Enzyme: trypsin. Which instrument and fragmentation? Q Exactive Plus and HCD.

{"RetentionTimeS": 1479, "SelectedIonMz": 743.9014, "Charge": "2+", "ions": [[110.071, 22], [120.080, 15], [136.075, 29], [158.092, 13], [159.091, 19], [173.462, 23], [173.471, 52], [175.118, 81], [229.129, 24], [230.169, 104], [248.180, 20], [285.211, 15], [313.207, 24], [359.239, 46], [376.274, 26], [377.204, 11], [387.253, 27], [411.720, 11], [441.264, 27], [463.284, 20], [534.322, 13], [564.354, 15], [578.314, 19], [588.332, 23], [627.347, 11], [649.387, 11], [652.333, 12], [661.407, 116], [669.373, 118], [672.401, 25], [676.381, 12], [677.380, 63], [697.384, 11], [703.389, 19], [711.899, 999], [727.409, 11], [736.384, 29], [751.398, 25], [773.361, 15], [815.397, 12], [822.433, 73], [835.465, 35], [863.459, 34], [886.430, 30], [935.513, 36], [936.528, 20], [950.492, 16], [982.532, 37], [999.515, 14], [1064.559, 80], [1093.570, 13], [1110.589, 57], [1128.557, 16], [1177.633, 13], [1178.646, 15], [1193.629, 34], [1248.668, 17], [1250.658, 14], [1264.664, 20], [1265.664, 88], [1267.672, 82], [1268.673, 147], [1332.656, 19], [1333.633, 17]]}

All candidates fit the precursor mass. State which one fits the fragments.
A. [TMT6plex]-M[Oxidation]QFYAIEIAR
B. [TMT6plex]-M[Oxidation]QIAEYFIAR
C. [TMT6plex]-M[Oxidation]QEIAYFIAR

Choice A ([TMT6plex]-M[Oxidation]QFYAIEIAR).

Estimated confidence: firm
Peak labels: {"imm F": 120.080, "imm Y": 136.075, "y1-NH3": 158.092, "y1": 175.118, "y2-NH3": 229.129, "intact tag": 230.169, "y3": 359.239, "b1": 377.204, "b2-CH4SO": 441.264, "b3-CH4SO": 588.332, "b3": 652.333, "y6": 672.401, "p-CH4SO++": 711.899, "b4-CH4SO": 751.398, "b4": 815.397, "b5-CH4SO": 822.433, "y7": 835.465, "b5": 886.430, "b6-CH4SO": 935.513, "y8": 982.532, "b6": 999.515, "b7-CH4SO": 1064.559, "y9-NH3": 1093.570, "y9": 1110.589, "b7": 1128.557}